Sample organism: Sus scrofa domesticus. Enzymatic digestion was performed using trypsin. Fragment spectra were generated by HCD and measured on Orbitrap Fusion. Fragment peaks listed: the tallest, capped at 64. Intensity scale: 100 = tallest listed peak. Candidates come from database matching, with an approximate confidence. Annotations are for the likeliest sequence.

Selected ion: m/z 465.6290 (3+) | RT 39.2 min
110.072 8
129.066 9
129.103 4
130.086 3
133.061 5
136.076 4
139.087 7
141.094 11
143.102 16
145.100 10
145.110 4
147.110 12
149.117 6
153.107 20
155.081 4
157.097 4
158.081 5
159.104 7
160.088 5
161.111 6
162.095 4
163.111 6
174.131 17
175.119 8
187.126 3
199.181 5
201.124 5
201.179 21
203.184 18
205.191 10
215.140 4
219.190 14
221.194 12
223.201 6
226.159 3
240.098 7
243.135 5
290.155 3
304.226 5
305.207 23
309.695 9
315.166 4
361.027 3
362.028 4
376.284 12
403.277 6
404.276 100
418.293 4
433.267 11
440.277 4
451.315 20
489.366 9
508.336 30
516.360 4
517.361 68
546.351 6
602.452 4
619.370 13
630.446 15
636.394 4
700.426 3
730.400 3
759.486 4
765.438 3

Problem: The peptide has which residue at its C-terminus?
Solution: K, lysine.

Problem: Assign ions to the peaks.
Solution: y1 +K[+304.2054] (451.315), y1^2 (226.159), y2 +G (508.336), y3 +Q (636.394), y4 +E (765.438), b1 +[+304.2054]-V (404.276), b2 +L (517.361), b3 +L (630.446), b4 +E (759.486), y3-NH3 (619.370), a1 (376.284), a2 (489.366), a3 (602.452)

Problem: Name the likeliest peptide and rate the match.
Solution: {"[+304.2054]-VLLEQGK[+304.2054]": "99%"}

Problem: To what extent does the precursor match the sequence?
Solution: We calculate m/z 465.6324, so the error is -7.3 ppm.

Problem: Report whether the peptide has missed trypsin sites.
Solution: None.

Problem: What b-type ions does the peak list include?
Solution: b1, b2, b3 and b4.

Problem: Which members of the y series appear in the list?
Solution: y1, y2, y3 and y4.